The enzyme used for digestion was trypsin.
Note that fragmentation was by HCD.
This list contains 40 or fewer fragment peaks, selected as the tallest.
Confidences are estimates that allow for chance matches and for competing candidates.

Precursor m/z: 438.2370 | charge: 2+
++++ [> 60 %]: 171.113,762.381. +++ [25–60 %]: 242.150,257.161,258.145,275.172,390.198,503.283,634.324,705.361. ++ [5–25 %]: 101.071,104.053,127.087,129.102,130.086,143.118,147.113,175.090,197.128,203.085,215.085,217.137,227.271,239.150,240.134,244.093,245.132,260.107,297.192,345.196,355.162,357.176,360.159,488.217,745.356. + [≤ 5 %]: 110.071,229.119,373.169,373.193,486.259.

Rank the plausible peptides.
1. LGAMLDQK - 99%

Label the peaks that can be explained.
Q immonium (101.071) | M immonium (104.053) | y(1)-H2O (129.102) | y(1)-NH3 (130.086) | a(2) (143.118) | y(1) (147.113) | b(2) (171.113) | int. AM-CO (175.090) | int. AM (203.085) | int. ML-CO (217.137) | int. LD (229.119) | b(3) (242.150) | int. DQ (244.093) | int. ML (245.132) | y(2)-H2O (257.161) | y(2)-NH3 (258.145) | int. GAM (260.107) | y(2) (275.172) | a(4) (345.196) | int. LDQ (357.176) | int. MLD (360.159) | y(3)-NH3 (373.169) | b(4) (373.193) | y(3) (390.198) | y(4)-NH3 (486.259) | int. MLDQ (488.217) | y(4) (503.283) | y(5) (634.324) | y(6) (705.361) | y(7)-NH3 (745.356) | y(7) (762.381)

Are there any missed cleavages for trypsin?
No site was missed.